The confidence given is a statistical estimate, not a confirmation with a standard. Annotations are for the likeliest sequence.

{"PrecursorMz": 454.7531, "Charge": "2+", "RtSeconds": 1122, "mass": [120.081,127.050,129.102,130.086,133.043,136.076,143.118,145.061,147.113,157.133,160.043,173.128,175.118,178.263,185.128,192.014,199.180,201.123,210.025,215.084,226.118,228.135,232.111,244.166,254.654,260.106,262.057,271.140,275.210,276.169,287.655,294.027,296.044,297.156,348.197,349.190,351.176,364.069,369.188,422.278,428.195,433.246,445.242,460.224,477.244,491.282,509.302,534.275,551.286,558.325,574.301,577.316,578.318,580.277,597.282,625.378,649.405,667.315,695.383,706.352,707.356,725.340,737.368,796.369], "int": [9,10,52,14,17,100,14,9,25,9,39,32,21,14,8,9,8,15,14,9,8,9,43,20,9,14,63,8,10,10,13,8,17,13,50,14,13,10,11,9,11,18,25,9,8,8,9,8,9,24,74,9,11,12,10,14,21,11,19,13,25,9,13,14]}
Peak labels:
147.113,y1
275.210,y2
422.278,y3
649.405,y5
260.106,b2
129.102,y1-18
130.086,y1-17
133.043,a1
232.111,a2
120.081,imm. F
Peptide call: C[+57.0215]VNLFKK
How sure: 0.90
Modifications: carbamidomethylation on C1
Chemical formula: C41H69N11O10S
Intensity explained: 18%
Bond coverage: 4 of 6
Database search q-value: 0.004
Measured neutral mass: 907.492 Da
Residues whose order the peaks leave open: C1-V2, N3-L4

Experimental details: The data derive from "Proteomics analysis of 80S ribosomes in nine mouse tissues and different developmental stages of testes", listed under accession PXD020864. The sample analysed here came from Mus musculus. Sample details: material: liver; time: adult; extract: 80S ribosome (monosome) proteins. Digestion protease: trypsin. Instrument = Orbitrap Fusion Lumos; fragmentation = HCD.